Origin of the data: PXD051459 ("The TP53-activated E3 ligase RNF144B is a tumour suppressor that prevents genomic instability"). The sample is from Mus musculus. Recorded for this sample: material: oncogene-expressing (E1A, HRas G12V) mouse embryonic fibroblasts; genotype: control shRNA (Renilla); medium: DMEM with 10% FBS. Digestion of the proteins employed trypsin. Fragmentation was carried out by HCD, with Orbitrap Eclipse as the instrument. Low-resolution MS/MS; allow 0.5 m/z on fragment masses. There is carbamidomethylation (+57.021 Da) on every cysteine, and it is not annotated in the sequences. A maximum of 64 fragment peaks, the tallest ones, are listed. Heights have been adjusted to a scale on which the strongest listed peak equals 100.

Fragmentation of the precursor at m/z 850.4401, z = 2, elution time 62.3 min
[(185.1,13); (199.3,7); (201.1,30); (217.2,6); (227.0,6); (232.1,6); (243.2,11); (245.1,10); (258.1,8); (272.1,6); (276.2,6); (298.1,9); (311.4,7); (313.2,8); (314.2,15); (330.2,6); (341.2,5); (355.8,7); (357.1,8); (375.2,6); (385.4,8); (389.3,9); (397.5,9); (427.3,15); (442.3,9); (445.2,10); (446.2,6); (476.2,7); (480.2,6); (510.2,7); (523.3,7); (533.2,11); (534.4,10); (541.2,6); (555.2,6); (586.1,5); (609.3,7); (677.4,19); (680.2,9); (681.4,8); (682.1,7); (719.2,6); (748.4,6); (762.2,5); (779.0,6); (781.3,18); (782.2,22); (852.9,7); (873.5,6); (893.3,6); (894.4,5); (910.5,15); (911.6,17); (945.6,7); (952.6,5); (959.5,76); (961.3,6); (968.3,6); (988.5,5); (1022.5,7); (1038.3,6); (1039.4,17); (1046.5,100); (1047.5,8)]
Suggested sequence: ALLEAGVSPNAPNSFGR (confidence 0.99)
Modifications: none
Matched intensity: 36%
Bonds covered: 9 of 16
Measured neutral mass: 1698.866 Da
Explained peaks: {"185.1": "b2", "232.1": "y2", "298.1": "b3", "427.3": "b4", "555.2": "b6", "677.4": "y6", "748.4": "y7", "952.6": "b10", "959.5": "y9", "1046.5": "y10", "1047.5": "y10+i"}